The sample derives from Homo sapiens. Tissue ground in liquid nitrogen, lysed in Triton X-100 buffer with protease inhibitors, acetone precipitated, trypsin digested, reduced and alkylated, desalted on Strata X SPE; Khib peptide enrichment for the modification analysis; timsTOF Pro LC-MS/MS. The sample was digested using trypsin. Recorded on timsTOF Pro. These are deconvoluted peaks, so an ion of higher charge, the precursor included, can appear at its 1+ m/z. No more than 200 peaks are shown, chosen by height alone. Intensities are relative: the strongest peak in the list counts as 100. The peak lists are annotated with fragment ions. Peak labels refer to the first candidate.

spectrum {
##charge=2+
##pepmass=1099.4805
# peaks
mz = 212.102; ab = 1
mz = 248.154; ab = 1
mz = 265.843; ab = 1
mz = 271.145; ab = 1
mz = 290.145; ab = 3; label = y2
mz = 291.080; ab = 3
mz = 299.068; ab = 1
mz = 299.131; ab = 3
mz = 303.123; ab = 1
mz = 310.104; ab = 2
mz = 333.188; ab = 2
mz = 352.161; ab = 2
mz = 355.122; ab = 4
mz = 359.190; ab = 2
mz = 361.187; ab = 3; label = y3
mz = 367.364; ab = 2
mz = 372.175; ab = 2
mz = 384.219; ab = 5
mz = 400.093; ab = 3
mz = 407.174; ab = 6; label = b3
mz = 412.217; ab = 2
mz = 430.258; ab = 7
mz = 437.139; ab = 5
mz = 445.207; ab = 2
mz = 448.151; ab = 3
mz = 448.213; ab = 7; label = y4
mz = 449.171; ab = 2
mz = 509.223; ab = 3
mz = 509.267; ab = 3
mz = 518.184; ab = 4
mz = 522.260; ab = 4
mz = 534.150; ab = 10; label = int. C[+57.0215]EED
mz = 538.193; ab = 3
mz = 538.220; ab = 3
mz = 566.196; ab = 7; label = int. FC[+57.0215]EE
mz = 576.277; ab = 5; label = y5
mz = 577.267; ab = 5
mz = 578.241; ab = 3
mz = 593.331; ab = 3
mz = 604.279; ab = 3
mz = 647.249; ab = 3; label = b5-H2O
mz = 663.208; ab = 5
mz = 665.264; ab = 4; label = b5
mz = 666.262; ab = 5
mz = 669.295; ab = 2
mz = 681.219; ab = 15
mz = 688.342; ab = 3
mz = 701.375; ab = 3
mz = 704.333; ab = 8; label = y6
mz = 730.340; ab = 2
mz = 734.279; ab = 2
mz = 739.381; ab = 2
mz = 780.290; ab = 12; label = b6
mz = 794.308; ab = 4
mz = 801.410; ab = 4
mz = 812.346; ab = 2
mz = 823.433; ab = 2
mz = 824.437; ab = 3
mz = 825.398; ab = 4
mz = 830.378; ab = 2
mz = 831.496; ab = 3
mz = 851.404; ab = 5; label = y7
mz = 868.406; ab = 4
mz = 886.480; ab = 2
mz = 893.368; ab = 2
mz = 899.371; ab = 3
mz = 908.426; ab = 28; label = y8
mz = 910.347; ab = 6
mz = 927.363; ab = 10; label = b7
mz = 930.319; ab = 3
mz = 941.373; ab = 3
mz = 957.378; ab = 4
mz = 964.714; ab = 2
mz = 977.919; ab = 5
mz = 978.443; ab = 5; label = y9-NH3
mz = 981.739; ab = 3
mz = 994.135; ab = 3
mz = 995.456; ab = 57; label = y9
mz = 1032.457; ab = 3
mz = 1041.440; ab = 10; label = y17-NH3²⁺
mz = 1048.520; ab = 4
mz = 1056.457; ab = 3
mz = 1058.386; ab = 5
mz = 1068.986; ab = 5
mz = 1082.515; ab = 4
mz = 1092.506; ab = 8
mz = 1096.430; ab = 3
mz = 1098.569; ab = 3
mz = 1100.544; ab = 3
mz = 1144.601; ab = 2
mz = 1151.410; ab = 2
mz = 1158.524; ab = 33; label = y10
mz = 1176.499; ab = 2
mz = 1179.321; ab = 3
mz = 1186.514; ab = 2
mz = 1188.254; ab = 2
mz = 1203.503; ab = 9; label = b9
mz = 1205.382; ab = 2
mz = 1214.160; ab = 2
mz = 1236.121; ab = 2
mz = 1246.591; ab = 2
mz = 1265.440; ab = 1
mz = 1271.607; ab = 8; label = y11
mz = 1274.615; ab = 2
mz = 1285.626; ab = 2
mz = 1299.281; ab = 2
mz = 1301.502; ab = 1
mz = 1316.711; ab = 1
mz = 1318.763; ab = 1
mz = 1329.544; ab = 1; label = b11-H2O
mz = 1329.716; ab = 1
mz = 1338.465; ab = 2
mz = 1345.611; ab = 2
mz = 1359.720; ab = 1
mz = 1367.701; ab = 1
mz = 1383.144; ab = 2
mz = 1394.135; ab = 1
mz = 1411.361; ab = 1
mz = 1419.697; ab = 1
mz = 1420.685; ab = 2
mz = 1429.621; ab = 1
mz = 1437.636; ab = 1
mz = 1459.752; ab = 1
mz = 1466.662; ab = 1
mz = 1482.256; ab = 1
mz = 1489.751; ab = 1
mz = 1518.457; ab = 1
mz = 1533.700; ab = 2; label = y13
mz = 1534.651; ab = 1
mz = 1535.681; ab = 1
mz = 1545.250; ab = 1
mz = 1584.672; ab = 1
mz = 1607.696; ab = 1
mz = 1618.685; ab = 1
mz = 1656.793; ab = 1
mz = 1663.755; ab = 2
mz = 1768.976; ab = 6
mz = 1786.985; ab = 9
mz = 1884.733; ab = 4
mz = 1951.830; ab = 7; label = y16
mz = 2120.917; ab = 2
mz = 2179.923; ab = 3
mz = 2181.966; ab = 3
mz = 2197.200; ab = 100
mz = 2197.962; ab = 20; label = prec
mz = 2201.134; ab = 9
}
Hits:
- VFC[+57.0215]EEDFLYSGFQQSADR: 0.99
Modifications: carbamidomethylation on C3
Chemical formula: C97H136N24O33S
Bonds covered: 14 of 17
Protein: LIM domain-containing protein 1 (LIMD1, Q9UGP4)
Protein positions: 519-536
Taxon: Homo sapiens
Order taken from the database: V1-F2, D17-R18